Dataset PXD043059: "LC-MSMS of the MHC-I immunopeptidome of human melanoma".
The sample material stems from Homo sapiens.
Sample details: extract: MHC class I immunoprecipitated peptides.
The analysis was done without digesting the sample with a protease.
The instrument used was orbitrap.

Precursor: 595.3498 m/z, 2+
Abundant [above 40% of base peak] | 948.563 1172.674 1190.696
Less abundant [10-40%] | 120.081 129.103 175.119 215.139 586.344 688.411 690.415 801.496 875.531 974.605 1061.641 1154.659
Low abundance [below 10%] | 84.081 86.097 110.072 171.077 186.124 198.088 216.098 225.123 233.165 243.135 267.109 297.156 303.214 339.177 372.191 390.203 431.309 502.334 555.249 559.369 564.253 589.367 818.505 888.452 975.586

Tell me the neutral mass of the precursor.
Take the m/z, subtract 1.00728, multiply what remains by 2, and you get 1188.685 Da.

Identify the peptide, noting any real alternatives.
QSVGKTSLITR
Reliability: high, 99%
Alternatives: none

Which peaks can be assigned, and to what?
84.081 = immonium K-NH3, 86.097 = immonium L/I, 175.119 = y1, 198.088 = b2-H2O, 216.098 = b2, 297.156 = b3-H2O, 372.191 = b4, 502.334 = y4, 586.344 = parent-H2O++, 589.367 = y5, 690.415 = y6, 818.505 = y7, 875.531 = y8, 974.605 = y9, 1061.641 = y10
Probably mixed in: ELFIEQKKR [z=2] - 243.135 = b2, 303.214 = y2, 390.203 = b3, 431.309 = y3, 559.369 = y4, 688.411 = y5, 801.496 = y6, 948.563 = y7